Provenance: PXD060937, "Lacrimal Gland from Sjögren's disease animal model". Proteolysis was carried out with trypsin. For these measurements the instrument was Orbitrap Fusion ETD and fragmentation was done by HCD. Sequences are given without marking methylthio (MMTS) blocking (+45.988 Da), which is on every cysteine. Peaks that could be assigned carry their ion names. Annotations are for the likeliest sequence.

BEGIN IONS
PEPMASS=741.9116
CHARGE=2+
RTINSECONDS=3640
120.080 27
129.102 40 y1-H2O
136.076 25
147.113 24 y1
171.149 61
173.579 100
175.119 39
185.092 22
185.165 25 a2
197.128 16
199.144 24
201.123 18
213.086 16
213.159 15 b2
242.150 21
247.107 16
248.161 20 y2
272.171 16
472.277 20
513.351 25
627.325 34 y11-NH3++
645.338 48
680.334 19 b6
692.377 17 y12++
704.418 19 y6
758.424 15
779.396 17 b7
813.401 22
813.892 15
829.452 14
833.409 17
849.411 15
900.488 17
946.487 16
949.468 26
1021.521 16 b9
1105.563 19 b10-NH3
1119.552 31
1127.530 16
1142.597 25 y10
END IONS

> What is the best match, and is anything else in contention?
VLQSDHVIETLTK (99%)

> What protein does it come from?
Unconventional myosin-Ic (Myo1c, Q9WTI7), residues 993 to 1005.